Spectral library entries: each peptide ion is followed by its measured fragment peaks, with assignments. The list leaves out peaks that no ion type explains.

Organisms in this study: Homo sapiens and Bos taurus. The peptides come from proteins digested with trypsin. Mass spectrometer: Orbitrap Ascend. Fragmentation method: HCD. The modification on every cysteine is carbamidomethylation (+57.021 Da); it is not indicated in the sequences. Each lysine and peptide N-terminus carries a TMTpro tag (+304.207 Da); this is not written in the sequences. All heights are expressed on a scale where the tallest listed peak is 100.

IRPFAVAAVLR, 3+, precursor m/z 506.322
157.108: 7 <y1-H2O>
158.091: 25 <y1-NH3>
175.117: 100 <y1>
271.176: 15 <y2-NH3>
287.700: 41 <b2(2+)>
288.205: 17 <y2>
305.211: 10 <intact tag>
316.166: 10 <int. PFA>
327.716: 16 <b3-NH3(2+)>
390.306: 7 <a1>
418.296: 21 <b1>
436.763: 10 <b5-NH3(2+)>
458.297: 11 <y4>
529.342: 34 <y5>
530.338: 34 <b7(2+)>
557.364: 28 <b2-NH3>
565.848: 58 <b8(2+)>
615.379: 55 <b9(2+)>
628.411: 19 <y6>
671.929: 14 <b10(2+)>
699.444: 20 <y7>
846.517: 10 <y8>
872.509: 7 <b5-NH3>
943.561: 54 <y9>
1082.657: 11 <y10-NH3>
Confidence in the match: 0.99

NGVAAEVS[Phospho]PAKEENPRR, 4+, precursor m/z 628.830
175.118: 13 <y1>
201.086: 2 <int. AE>
214.637: 3 <y3(2+)>
271.660: 6 <y4(2+)>
305.212: 2 <intact tag>
336.180: 5 <y5(2+)>
400.701: 2 <y6(2+)>
411.244: 1 <y3-NH3>
411.570: 3 <y7(3+)>
419.253: 5 <b1>
467.599: 37 <y9(3+)>
476.275: 19 <b2>
542.313: 1 <y4>
547.346: 3 <a3>
556.292: 1 <y11(3+)>
575.343: 14 <b3>
604.336: 94 <precursor-H3PO4(4+)>
604.586: 100 <precursor-H3PO4(4+)+i>
608.333: 2 <y7-NH3(2+)>
646.379: 13 <b4>
671.357: 1 <y5>
692.386: 3 <y9-NH3(2+)>
700.894: 4 <y9(2+)>
717.415: 9 <b5>
735.405: 5 <y10-H3PO4(2+)>
784.942: 7 <y11-H3PO4(2+)>
818.464: 1 <a6>
846.456: 9 <b6>
849.458: 6 <y12-H3PO4(2+)>
884.978: 6 <y13-H3PO4(2+)>
920.496: 9 <y14-H3PO4(2+)>
945.527: 1 <b7>
969.483: 1 <y14(2+)>
986.008: 1 <b13(2+)>
994.032: 2 <b14-H3PO4(2+)>
998.539: 2 <y16-H3PO4(2+)>
1014.546: 12 <b8-H3PO4>
Confidence in the match: 0.99

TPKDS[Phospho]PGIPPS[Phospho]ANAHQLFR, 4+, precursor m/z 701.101
155.080: 5 <int. PG>
175.117: 24 <y1>
195.111: 8 <int. PP>
305.213: 19 <intact tag>
322.183: 9 <y2>
406.259: 21 <b1>
468.310: 14 <b3(2+)>
513.263: 45 <y9-H3PO4(2+)>
513.765: 45 <y9-H3PO4(2+)+i>
525.821: 13 <b4(2+)>
526.275: 8 <int. HQLF>
560.331: 54 <b5-H3PO4(2+)>
563.325: 12 <y4>
600.314: 11 <b5-H2O(2+)>
610.315: 100 <y11-H3PO4(2+)>
637.366: 30 <b7-H3PO4(2+)>
659.305: 34 <y11(2+)>
676.606: 7 <precursor-H3PO4(4+)>
686.354: 39 <b7(2+)>
693.910: 43 <b8-H3PO4(2+)>
733.900: 9 <b8-H2O(2+)>
734.390: 11 <b8-NH3(2+)>
742.897: 56 <b8(2+)>
771.422: 10 <y6>
956.493: 8 <y8>
1025.518: 8 <y9-H3PO4>
1122.567: 23 <y10-H3PO4>
1219.621: 43 <y11-H3PO4>
Confidence in the match: 0.99